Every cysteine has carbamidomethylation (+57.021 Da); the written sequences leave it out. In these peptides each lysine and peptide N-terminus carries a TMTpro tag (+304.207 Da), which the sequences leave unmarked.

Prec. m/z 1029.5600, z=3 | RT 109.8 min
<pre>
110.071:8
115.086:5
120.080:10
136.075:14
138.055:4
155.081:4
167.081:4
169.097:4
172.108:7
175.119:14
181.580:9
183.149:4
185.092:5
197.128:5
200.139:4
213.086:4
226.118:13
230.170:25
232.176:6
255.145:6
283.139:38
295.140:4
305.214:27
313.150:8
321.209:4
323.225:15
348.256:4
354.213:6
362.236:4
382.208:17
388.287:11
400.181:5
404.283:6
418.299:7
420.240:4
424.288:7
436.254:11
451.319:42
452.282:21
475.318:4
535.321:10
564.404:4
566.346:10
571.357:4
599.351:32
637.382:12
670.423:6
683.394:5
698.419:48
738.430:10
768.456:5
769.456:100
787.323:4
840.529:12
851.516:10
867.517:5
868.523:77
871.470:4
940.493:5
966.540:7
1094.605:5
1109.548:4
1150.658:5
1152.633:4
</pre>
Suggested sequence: FFVAVPGQVISPQSSSGGADLTADK
ID confidence: very high
Modified residues: only the fixed ones; Chemical formula: C126[13C]14H222N30[15N]4O43; Backbone bonds with an ion: 13 of 24; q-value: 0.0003; Observed mass: 3085.658 Da
Marked peaks: 120.08: immonium F, 155.08: internal PG, 167.08: internal SP-H2O, 185.09: internal SP, 197.13: internal VP, 226.12: internal PQ, 283.14: internal PGQ, 295.14: internal SPQ-H2O, 305.21: cleaved tag, 313.15: internal SPQ, 382.21: internal VPGQ, 400.18: internal SPQS, 424.29: a1, 451.32: y1, 452.28: b1, 566.35: y2, 571.36: a2, 599.35: b2, 637.38: y3, 670.42: a3, 698.42: b3, 738.43: y4, 769.46: b4, 840.53: a5, 851.52: y5, 868.52: b5, 966.54: y6, 1094.61: y8, 1150.66: b8

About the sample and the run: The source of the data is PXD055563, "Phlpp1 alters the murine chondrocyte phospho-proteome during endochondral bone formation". The sample derives from Mus musculus. Sample conditions: material: chondrocytes; extract: total protein (unenriched); fraction: 05. For digestion, trypsin was used. Mass spectrometer: Orbitrap Fusion Lumos.